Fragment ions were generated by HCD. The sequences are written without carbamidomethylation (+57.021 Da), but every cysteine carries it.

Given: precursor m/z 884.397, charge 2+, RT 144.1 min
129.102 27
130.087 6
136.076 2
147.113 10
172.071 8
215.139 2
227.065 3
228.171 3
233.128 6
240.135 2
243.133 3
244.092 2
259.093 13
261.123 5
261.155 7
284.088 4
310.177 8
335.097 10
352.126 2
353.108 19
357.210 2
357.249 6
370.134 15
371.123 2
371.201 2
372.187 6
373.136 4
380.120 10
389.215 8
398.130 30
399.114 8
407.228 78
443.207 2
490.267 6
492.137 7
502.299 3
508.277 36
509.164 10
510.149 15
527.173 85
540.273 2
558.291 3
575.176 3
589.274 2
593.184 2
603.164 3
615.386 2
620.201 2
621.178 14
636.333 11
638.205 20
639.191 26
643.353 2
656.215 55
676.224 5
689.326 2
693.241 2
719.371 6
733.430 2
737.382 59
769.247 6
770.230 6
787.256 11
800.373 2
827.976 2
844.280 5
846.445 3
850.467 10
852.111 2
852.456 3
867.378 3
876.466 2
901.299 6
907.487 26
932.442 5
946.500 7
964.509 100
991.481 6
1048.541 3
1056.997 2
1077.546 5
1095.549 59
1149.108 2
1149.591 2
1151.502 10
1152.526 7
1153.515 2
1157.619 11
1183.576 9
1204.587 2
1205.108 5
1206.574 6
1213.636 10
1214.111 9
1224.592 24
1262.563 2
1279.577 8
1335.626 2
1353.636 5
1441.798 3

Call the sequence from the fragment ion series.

For precursor m/z 884.397 and charge 2+: neutral mass 1766.779 Da.

Take water plus a proton (19.018) as the start and read the y series from the C-terminus:
y1 147.113: +128.095 = K
y2 310.177: +163.064 = Y
y3 407.228: +97.051 = P
y4 508.277: +101.049 = T
y5 636.333: +128.056 = Q
y6 737.382: +101.049 = T
y7 850.467: +113.085 = L/I
y8 907.487: +57.020 = G
y9 964.509: +57.022 = G
y10 1095.549: +131.040 = M
y11 1224.592: +129.043 = E
y12 1353.636: +129.044 = E
End of the y ladder to MH+: 414.15 = an unassigned stretch

The steps fix <gap 414.15>EEMGGLTQTPYK, where a mass stands for residues that they leave open. L = Leu or Ile.

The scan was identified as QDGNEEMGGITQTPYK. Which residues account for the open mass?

Gap 414.15 -> QDGN (414.150)
The peptide's calculated mass is 1766.778 Da.

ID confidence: 0.99
Fragment ions: 129.102 -> y1-H2O, 130.087 -> y1-NH3, 136.076 -> immonium Y, 147.113 -> y1, 172.071 -> internal-GN, 215.139 -> internal-IT, 227.065 -> b2-NH3, 233.128 -> internal-PY-CO, 244.092 -> b2, 259.093 -> internal-EE, 261.123 -> internal-PY, 284.088 -> b3-NH3, 310.177 -> y2, 373.136 -> internal-NEE, 389.215 -> y3-H2O, 398.130 -> b4-NH3, 407.228 -> y3, 490.267 -> y4-H2O, 508.277 -> y4, 527.173 -> b5-NH3, 636.333 -> y5, 656.215 -> b6-NH3, 719.371 -> y6-H2O, 737.382 -> y6, 787.256 -> b7-NH3, 844.280 -> b8-NH3, 850.467 -> y7, 901.299 -> b9-NH3, 907.487 -> y8, 946.500 -> y9-H2O, 964.509 -> y9, 1077.546 -> y10-H2O, 1095.549 -> y10, 1206.574 -> y11-H2O, 1224.592 -> y11, 1335.626 -> y12-H2O, 1353.636 -> y12